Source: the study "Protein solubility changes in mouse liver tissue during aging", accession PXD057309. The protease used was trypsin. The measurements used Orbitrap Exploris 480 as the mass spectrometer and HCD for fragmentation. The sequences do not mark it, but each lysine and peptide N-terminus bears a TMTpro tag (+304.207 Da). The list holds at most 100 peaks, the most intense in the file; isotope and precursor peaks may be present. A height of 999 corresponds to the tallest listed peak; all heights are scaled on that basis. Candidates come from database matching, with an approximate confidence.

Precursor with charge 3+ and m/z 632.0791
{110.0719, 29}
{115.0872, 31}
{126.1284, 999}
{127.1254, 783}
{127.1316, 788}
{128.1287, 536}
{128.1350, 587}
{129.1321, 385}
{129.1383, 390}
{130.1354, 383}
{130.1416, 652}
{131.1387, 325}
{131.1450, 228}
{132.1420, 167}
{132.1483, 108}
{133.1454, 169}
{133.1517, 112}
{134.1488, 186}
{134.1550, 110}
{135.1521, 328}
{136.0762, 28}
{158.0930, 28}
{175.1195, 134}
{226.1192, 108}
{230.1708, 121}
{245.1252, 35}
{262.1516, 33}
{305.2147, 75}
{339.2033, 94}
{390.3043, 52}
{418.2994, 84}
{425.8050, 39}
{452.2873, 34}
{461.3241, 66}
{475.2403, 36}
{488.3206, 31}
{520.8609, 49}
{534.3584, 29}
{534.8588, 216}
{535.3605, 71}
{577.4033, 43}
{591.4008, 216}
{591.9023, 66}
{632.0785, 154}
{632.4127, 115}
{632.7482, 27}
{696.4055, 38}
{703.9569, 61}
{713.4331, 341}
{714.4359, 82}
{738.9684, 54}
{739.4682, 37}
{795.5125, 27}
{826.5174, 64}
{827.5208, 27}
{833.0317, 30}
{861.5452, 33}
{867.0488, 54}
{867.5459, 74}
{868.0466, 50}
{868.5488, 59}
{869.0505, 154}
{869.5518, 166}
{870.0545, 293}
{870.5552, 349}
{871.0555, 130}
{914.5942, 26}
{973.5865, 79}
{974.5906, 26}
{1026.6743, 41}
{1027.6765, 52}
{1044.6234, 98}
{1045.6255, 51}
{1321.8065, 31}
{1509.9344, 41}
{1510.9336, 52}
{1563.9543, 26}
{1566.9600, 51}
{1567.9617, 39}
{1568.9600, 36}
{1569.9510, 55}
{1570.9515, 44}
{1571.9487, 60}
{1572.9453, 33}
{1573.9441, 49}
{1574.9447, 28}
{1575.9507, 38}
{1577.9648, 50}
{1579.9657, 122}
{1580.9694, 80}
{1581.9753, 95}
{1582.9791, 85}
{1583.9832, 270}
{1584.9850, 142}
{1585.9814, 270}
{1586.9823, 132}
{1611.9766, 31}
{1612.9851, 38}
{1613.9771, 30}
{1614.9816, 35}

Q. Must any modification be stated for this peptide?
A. No modification to report.

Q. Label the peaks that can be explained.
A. y(1) +R 175.12, y(2) +S 262.15, y(4) +LL 488.32, y(6) +PQ 713.43, y(7) +I 826.52, y(8) +F 973.59, y(9) +A 1044.62, y(10)^2+ +K 738.97, b(1) +L 418.30, b(2)^2+ +K 425.81, b(3)^2+ +A 461.32, b(4)^2+ +F 534.86, b(5)^2+ +I 591.40, b(7)^2+ +PQ 703.96, y(1)-NH3 158.09, y(2)-NH3 245.13, y(6)-NH3 696.41, a(1) 390.30, precursor^3+ 632.08, int(IPQ) 339.20, int(IPQL) 452.29, intact tag 305.21, reporter 126.13, reporter 127.13, reporter 127.13, reporter 128.13, reporter 128.14, reporter 129.13, reporter 129.14, reporter 130.14, reporter 130.14, reporter 131.14, reporter 131.15, reporter 132.14, reporter 132.15, reporter 133.15, reporter 133.15, reporter 134.15, reporter 134.16, reporter 135.15, b(4)^2+ iso1 535.36, b(5)^2+ iso1 591.90, precursor^3+ iso1 632.41, precursor^3+ iso2 632.75, y(6) iso1 714.44, y(10)^2+ iso1 739.47, y(7) iso1 827.52, y(8) iso1 974.59, y(9) iso1 1045.63

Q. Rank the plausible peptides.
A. LKAFIPQLLSR (99%)

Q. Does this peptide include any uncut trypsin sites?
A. n = 1; after K2.

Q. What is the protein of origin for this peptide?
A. Insulin-degrading enzyme (Ide, Q9JHR7), residues 712 to 722.